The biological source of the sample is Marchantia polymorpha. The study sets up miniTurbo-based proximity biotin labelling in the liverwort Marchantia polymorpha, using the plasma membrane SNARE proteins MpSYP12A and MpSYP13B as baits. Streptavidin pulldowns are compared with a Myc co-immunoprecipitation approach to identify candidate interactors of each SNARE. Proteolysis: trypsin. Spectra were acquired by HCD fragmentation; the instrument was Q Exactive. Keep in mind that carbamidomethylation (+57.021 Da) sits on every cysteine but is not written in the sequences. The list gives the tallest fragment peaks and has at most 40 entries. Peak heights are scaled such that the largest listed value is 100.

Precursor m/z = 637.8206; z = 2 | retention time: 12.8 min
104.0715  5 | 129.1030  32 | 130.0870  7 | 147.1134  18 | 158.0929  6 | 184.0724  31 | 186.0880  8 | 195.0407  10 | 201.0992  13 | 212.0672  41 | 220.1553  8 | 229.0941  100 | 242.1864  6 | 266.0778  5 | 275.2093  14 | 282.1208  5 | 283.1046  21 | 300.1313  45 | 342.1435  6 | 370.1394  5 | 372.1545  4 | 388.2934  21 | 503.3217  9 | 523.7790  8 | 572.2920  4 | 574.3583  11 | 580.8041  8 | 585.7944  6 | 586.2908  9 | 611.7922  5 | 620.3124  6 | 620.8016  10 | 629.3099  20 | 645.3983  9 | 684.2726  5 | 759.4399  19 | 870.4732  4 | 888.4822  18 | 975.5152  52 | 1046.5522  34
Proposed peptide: NNASENAADLKK [99%]
PTMs: none
Intensity explained: 84%
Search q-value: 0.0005
Observed mass: 1273.627 Da
Cleavage: one end was not made by the enzyme
Order not fixed by the main ion series: none
Explained peaks:
129.1030 → y1-18
130.0870 → y1-17
147.1134 → y1
158.0929 → int. NA-28
186.0880 → int. NA
201.0992 → a2
212.0672 → b2-17
229.0941 → b2
242.1864 → int. LK
275.2093 → y2
282.1208 → b3-18
283.1046 → b3-17
300.1313 → b3
370.1394 → b4-17
372.1545 → int. NAAD
388.2934 → y3
503.3217 → y4
523.7790 → y10(2+)
572.2920 → y11-17(2+)
574.3583 → y5
580.8041 → y11(2+)
629.3099 → precursor-17(2+)
645.3983 → y6
759.4399 → y7
870.4732 → y8-18
888.4822 → y8
975.5152 → y9
1046.5522 → y10